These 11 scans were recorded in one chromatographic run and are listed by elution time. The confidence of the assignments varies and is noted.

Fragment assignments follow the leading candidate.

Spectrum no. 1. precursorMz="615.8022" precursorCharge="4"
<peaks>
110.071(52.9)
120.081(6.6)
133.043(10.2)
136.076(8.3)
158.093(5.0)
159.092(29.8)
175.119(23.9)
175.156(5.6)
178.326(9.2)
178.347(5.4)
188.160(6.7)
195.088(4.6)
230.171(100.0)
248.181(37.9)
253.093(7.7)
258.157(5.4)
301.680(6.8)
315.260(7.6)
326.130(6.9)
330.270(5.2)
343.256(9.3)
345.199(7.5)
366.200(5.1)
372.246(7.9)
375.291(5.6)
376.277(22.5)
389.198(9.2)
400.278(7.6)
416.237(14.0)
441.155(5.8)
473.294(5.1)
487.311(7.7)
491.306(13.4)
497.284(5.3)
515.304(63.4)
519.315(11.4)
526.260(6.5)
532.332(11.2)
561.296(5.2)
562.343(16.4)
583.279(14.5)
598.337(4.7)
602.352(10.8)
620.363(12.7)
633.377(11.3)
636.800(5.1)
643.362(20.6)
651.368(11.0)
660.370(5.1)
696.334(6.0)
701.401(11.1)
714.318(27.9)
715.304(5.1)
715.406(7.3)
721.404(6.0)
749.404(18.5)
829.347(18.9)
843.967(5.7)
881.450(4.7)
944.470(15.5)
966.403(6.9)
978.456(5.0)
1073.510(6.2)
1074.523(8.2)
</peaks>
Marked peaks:
y1 +R	175.119
b1 +(tmt)-I	343.256
b2 +G	400.278
b3 +D	515.304
b4 +Q	643.362
b6 +WD	944.470
b7++ +K(tmt)	651.368
b10+++ +QHD	561.296
y1-NH3	158.093
y6-CH4SO	714.318
y7-CH4SO	829.347
y8-CH4SO	966.403
a1	315.260
a3	487.311
int. GHM	326.130
immonium H	110.071
immonium W	159.092
tag ion	230.171
Candidate: (tmt)-IGDQWDK(tmt)QHDM(ox)GHMMR isolated at M+1 - 40% / (tmt)-IGDQWDK(tmt)QHDMGHMM(ox)R isolated at M+1 - 30% / (tmt)-IGDQWDK(tmt)QHDMGHM(ox)MR isolated at M+1 - 25%
Measured neutral mass: 2459.180 Da (M+1 peak)

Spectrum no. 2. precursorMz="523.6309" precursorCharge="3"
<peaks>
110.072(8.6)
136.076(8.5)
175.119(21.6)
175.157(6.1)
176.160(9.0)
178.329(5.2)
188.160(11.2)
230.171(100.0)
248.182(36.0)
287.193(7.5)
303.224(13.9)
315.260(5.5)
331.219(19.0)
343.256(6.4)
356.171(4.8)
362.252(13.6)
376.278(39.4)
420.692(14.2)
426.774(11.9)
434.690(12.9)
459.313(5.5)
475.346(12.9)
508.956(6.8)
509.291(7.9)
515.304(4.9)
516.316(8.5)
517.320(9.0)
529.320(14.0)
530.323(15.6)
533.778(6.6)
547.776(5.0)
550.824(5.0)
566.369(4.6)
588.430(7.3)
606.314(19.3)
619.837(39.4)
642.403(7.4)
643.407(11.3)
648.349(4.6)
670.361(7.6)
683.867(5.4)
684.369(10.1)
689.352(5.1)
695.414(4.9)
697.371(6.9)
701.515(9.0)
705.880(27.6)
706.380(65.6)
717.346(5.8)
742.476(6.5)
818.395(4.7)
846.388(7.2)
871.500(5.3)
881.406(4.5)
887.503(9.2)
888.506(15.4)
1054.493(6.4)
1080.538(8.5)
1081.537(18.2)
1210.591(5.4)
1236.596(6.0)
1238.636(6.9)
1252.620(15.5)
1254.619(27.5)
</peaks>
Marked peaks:
y1 +K(tmt)	376.278
y2 +V	475.346
y3 +L	588.430
y4 +I	701.515
y5++ +E(na)	426.774
y8++ +PC(cam)E	619.837
b1 +(tmt)-T	331.219
b4 +PC(cam)E	717.346
a1	303.224
a4	689.352
tag ion	230.171
Candidate: (tmt)-TPC(cam)EEILVK(tmt) and a sodium ion in place of a proton (+21.982 Da), position not fixed by the fragments - 90%
Measured neutral mass: 1567.871 Da

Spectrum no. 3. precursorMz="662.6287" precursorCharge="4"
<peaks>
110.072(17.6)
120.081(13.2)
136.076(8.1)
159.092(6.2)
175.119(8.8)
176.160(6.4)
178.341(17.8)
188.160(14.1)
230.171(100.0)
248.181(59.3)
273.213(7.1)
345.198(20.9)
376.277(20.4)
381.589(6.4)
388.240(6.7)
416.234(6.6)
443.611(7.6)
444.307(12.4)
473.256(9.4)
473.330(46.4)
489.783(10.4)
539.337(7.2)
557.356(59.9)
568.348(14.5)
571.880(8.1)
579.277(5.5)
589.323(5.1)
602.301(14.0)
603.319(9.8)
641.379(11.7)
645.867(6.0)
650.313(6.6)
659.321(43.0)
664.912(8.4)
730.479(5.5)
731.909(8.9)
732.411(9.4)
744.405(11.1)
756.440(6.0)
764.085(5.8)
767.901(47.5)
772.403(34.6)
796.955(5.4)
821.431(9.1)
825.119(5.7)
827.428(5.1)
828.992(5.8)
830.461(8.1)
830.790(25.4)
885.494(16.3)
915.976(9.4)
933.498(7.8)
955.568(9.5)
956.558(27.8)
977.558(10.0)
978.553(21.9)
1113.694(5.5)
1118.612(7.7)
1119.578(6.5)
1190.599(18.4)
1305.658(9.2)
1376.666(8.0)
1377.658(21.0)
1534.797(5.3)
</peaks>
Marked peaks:
y1 +K(tmt)	376.277
y2 +P	473.330
y4++ +GK(tmt)	444.307
y6 +PE	1113.694
y6++	557.356
y10++	796.955
b1 +(tmt)-D	345.198
b2 +A	416.234
b3 +G	473.256
b4 +E	602.301
b5 +G	659.321
b6 +L	772.403
b7 +L	885.494
b13	1534.797
a2	388.240
a6	744.405
int. PEGK(tmt)	641.379
tag ion	230.171
Candidate: (tmt)-DAGEGLLAVQITDPEGK(tmt)PK(tmt) + a sodium ion in place of a proton (+21.982 Da) (site open) - 90%
Measured neutral mass: 2646.486 Da

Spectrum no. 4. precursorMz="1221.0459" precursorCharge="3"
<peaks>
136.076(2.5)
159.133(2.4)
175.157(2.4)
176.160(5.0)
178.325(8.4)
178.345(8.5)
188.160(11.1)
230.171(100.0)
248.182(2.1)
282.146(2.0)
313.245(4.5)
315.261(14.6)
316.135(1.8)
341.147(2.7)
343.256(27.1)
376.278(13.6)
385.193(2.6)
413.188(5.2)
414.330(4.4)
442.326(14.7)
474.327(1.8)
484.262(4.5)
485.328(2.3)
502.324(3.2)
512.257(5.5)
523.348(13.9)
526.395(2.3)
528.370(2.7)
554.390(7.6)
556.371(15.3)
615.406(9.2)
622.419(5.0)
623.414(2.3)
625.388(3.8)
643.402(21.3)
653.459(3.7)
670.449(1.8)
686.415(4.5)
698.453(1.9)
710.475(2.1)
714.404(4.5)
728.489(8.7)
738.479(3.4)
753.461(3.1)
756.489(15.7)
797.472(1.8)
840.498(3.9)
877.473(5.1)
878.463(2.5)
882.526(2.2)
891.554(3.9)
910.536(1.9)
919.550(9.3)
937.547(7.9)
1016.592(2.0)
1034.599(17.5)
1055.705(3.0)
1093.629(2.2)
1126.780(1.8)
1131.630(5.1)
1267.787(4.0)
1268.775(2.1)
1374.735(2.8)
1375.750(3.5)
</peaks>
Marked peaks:
y1 +K(tmt)	376.278
y2 +F	523.348
y3 +V	622.419
y4 +M	753.461
y5 +S	840.498
y6 +P	937.547
y7 +P	1034.599
y10 +PEN	1374.735
b1 +(tmt)-L	343.256
b2 +V	442.326
b3 +N	556.371
b4 +S	643.402
b5 +L	756.489
b6 +Y	919.550
b7 +P	1016.592
b8 +D	1131.630
b4-H2O	625.388
b5-H2O	738.479
a1	315.261
a2	414.330
a3	528.370
a4	615.406
a5	728.489
a6	891.554
int. PPS	282.146
int. PSM	316.135
int. PEN	341.147
int. PPSM	413.188
int. GSK(tmt)	502.324
int. PPSMV	512.257
int. K(tmt)PV	554.390
int. PVK(tmt)V	653.459
int. PDGSK(tmt)	714.404
immonium Y	136.076
tag ion	230.171
y10 isotope	1375.750
Candidate: (tmt)-LVNSLYPDGSK(tmt)PVK(tmt)VPENPPSMVFK(tmt) isolated at M+2 - 99%
Formula: C158[13C]16H280N34[15N]4O44S | Intensity explained: 79% | Measured neutral mass: 3660.116 Da (M+2 peak)

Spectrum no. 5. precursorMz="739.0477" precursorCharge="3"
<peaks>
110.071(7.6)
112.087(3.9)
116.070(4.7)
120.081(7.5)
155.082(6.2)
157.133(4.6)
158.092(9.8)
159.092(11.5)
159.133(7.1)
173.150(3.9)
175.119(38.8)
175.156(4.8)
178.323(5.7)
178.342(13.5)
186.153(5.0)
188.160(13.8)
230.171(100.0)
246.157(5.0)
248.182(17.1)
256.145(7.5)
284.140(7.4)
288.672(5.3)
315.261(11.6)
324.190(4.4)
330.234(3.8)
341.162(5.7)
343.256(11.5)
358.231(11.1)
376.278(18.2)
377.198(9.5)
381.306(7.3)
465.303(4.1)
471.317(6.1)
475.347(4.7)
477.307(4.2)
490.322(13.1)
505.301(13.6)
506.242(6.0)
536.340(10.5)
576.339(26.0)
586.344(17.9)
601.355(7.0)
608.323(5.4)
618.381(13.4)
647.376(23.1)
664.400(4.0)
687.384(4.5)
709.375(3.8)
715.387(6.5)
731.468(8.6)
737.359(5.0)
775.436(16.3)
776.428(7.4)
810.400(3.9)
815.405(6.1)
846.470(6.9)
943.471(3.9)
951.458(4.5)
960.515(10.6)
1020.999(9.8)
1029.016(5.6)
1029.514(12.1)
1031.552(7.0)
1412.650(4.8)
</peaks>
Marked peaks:
y1 +R	175.119
y2 +A	246.157
y3 +M	377.198
y4 +E	506.242
y11++	815.405
b1 +(tmt)-L	343.256
b2 +Q	471.317
b3 +D	586.344
b4 +E	715.387
y1-NH3	158.092
a1	315.261
immonium R-NH3	112.087
tag ion	230.171
Candidate: (tmt)-LQDEIQNMK(tmt)EEMAR with a sodium ion in place of a proton (+21.982 Da); the site is not settled - 90%
Measured neutral mass: 2214.121 Da

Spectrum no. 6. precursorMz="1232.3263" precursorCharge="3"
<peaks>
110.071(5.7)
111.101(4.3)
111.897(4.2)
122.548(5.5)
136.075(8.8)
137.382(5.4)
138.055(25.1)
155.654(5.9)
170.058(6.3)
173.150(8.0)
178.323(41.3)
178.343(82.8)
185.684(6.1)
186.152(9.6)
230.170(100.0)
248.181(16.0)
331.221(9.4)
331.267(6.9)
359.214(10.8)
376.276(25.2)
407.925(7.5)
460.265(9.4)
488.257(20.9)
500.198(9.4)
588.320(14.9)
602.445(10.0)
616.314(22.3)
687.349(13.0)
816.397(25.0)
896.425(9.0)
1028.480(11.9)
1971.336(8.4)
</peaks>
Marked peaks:
y1 +K(tmt)	376.276
y3 +LL	602.445
b1 +(tmt)-E	359.214
b2 +E	488.257
b3 +Q	616.314
b4 +A	687.349
b5 +E	816.397
b7 +PD	1028.480
b6-NH3	896.425
a1	331.221
a2	460.265
a3	588.320
int. PDGTE	500.198
immonium Y	136.075
tag ion	230.170
Candidate: (tmt)-EEQAEPDGTEVADK(tmt)AAYLQSLNSADLLK(tmt) isolated at M+2 - 90%
Formula: C152[13C]12H265N36[15N]3O56 | Intensity explained: 55% | Measured neutral mass: 3693.957 Da (M+2 peak)

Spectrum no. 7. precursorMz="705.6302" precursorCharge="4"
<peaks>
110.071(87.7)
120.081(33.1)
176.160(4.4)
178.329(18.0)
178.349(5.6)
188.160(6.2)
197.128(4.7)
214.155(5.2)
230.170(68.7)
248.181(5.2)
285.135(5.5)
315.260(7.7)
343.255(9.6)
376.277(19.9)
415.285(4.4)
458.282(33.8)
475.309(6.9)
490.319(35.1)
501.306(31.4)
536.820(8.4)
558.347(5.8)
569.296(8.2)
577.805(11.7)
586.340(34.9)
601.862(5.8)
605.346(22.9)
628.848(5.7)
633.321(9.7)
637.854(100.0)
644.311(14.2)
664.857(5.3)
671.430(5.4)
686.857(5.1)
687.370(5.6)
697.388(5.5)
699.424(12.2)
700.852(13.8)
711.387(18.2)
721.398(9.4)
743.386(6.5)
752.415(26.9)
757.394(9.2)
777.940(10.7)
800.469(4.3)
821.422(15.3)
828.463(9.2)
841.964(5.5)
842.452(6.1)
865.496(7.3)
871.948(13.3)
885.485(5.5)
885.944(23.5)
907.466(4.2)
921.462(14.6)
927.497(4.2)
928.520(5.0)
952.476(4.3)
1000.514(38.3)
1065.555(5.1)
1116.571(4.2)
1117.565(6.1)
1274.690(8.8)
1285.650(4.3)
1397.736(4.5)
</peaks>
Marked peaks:
y1 +K(tmt)	376.277
y2 +N	490.319
y3 +D	605.346
y4 +F	752.415
y5 +I	865.496
y9++	664.857
y10++ +I	721.398
y11++ +L	777.940
y12++ +Q	841.964
b1 +(tmt)-I	343.255
b2 +D	458.282
b3 +Q	586.340
b4 +L	699.424
b5 +E	828.463
b6 +G	885.485
b7 +D	1000.514
b8++ +H	569.296
b9++ +Q	633.321
b13++	885.944
b14++ +A	921.462
a1	315.260
a3	558.347
a4	671.430
a5	800.469
immonium H	110.071
immonium F	120.081
tag ion	230.170
Candidate: (tmt)-IDQLEGDHQLIQEALIFDNK(tmt) with a sodium ion in place of a proton (+21.982 Da) (unlocalised) - 90%
Measured neutral mass: 2818.492 Da

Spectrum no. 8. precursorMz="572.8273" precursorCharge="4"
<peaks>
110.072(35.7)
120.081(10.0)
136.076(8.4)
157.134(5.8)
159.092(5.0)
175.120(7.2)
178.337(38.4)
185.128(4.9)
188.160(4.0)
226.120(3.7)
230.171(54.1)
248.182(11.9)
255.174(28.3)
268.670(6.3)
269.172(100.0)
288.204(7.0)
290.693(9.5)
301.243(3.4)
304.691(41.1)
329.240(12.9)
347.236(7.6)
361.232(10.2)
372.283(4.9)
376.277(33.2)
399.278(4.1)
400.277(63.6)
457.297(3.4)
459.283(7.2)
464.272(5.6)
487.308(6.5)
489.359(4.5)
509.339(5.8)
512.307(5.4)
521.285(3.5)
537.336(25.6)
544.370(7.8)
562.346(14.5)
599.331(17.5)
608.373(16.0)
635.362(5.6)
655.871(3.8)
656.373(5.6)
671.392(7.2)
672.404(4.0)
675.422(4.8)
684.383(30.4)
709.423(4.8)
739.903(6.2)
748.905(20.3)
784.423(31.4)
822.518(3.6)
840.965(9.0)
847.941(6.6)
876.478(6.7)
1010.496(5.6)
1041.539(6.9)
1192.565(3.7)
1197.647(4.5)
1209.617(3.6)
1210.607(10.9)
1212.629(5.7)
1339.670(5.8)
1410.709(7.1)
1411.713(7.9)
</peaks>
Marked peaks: none made
Candidate: no peptide assigned
Measured neutral mass: 2287.280 Da

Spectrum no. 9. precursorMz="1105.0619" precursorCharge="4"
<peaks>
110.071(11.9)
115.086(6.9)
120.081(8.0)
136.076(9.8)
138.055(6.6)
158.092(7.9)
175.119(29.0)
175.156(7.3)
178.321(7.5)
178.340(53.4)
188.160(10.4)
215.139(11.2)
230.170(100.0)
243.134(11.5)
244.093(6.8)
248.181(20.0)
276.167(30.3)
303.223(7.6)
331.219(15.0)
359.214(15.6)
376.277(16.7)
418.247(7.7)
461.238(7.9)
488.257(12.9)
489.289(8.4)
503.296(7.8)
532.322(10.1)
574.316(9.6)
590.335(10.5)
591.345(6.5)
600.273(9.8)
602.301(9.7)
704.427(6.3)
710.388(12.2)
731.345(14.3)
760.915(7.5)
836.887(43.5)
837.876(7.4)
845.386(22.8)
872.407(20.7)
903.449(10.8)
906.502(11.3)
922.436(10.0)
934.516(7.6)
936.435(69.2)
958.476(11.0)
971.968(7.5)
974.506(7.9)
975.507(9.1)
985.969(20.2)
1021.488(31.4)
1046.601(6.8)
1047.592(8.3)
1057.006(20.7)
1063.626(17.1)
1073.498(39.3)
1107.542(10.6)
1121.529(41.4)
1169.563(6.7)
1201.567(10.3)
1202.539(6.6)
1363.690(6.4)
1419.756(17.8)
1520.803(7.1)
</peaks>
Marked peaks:
y1 +R	175.119
y2 +T	276.167
y7	1063.626
y7++	532.322
y11	1419.756
y11++	710.388
y12 +T	1520.803
y12++	760.915
b1 +(tmt)-E	359.214
b2 +E	488.257
b4 +GG	602.301
b5 +E	731.345
b6 +N	845.386
b7 +L	958.476
b8 +D	1073.498
b9 +Q	1201.567
b13++	836.887
b14++ +A	872.407
b15++ +Q	936.435
b16++ +V	985.969
b17++ +A	1021.488
b18++ +A	1057.006
b19++ +E	1121.529
y1-NH3	158.092
y7-NH3	1046.601
b20-NH3++	1169.563
a1	331.219
int. EI-CO	215.139
int. EI	243.134
int. EN	244.093
tag ion	230.170
Candidate: (tmt)-EEGGENLDQAREDAQVAAEILEIADTPSGDK(tmt)TSLETR isolated at M+1 - 99%
Formula: C178[13C]8H305N49[15N]2O72 | Intensity explained: 66% | Measured neutral mass: 4416.218 Da (M+1 peak)

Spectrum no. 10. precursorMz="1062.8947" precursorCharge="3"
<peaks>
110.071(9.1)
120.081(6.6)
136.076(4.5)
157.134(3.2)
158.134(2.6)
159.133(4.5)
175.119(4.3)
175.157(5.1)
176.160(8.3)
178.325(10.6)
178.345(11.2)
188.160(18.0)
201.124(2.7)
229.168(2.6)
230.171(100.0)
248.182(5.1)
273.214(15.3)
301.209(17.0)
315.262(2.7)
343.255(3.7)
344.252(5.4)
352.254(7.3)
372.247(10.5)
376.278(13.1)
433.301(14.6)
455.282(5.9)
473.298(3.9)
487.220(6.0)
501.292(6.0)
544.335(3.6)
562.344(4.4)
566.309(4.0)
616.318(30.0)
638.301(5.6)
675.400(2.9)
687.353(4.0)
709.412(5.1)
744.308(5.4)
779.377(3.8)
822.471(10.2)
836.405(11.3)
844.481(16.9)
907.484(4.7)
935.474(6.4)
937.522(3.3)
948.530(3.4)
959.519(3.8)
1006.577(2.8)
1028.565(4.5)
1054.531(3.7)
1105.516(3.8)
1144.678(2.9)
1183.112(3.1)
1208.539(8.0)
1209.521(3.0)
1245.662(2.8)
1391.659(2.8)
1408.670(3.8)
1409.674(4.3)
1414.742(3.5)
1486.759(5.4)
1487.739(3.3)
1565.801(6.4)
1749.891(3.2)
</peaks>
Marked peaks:
y1 +K(tmt)	376.278
y2 +G	433.301
y3 +E	562.344
y4 +F	709.412
y6 +D(na)L	959.519
y11	1565.801
b1 +(tmt)-A	301.209
b2 +A	372.247
b3 +E	501.292
b4 +D	616.318
b5 +Y	779.377
b6 +G	836.405
b7 +V	935.474
b17++	1183.112
y3-H2O	544.335
a1	273.214
a2	344.252
a3	473.298
a7	907.484
immonium F	120.081
immonium Y	136.076
tag ion	230.171
Candidate: (tmt)-AAEDYGVIK(tmt)TDMFQTVDLFEGK(tmt) and a sodium ion in place of a proton (+21.982 Da), position not fixed by the fragments - 90%
Measured neutral mass: 3185.662 Da

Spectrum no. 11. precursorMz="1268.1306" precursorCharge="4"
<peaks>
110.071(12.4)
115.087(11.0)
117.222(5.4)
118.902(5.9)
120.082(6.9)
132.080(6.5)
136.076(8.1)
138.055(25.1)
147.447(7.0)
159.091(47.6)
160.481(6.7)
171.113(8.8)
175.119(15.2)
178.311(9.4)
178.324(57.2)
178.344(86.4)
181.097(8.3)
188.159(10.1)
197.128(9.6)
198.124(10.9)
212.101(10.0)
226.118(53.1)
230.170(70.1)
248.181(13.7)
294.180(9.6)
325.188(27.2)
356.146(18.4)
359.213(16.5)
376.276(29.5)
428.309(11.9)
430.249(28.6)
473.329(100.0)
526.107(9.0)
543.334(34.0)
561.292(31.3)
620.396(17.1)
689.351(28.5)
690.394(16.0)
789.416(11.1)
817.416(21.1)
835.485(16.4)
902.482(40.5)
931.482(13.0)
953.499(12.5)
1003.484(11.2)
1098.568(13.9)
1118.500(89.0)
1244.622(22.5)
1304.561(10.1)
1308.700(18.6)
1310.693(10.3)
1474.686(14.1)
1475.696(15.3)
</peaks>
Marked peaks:
y1 +K(tmt)	376.276
y2 +P	473.329
y3 +F	620.396
y5 +SQ	835.485
y19++	1244.622
b1 +(tmt)-E	359.213
b2 +A	430.249
b3 +M	561.292
b4 +Q	689.351
b5 +Q	817.416
b7 +AD	1003.484
b8 +D	1118.500
b11 +WLG	1474.686
a5	789.416
int. LG	171.113
int. VP	197.128
int. PEE	356.146
immonium H	110.071
immonium F	120.082
immonium Y	136.076
immonium W	159.091
tag ion	230.170
b11 isotope	1475.696
Candidate: (tmt)-EAMQQADDWLGVPQ(deam)VITPEEIIHPDVDEHSVM(ox)TYLSQFPK(tmt) isolated at M+1 - 30% / (tmt)-EAMQQADDWLGVPQVITPEEIIHPDVDEHSVM(ox)TYLSQFPK(tmt) isolated at M+2 - 30% / (tmt)-EAMQQADDWLGVPQVITPEEIIHP(ox)DVDEHSVMTYLSQFPK(tmt) isolated at M+2 - 15% / none of these - 25%
Measured neutral mass: 5068.493 Da (M+1 peak)

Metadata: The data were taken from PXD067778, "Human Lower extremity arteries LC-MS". Source organism: Homo sapiens. The study screens proteins in lower extremity arteries from patients with type 2 diabetes and from non-diabetic controls to find therapeutic targets for diabetic vascular complications. Three diabetic and three control artery samples, obtained at amputation, were labelled with a 6-plex TMT and measured together in repeated injections. Conditions of this sample: material: lower extremity artery. Protein cleavage by trypsin. Spectra were acquired by HCD fragmentation; the instrument was TripleTOF 5600.